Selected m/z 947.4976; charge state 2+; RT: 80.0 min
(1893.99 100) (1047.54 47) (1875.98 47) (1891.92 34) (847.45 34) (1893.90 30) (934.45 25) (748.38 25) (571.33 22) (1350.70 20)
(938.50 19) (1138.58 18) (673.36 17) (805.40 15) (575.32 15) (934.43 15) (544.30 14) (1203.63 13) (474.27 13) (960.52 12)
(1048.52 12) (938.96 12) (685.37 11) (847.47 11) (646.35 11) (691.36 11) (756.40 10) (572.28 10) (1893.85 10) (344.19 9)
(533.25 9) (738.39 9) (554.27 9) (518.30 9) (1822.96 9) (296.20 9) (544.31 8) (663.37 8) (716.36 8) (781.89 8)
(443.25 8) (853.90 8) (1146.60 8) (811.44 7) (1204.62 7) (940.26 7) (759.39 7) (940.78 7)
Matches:
1. VTLETFGVIEETTAVER | 99%
Modifications: none
Cleavages seen: 9 of 16
Neutral mass: 1892.981 Da
Order not shown by the fragments: V1-E4, E11-T12, A14-R17
Ion assignments: 296.20 is b3-H2O; 443.25 is b4; 474.27 is y4; 544.30 is b5; 575.32 is y5; 663.37 is a6; 673.36 is b6-H2O; 691.36 is b6; 748.38 is b7; 781.89 is y14-H2O++; 805.40 is y7; 847.45 is b8; 934.45 is y8; 938.50 is precursor-H2O++; 1047.54 is y9; 1146.60 is y10; 1203.63 is y11; 1350.70 is y12; 1893.99 is precursor

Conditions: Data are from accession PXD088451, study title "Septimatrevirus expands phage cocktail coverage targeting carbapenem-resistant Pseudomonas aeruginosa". Septimatrevirus and Pbunavirus phages were isolated and characterized for host range against carbapenem-resistant Pseudomonas aeruginosa, cytotoxicity and cocktail stability. Proteomics was used to characterize a purified phage preparation (virion proteins); a single run is deposited. Proteolysis was carried out with trypsin. Instrument = timsTOF HT.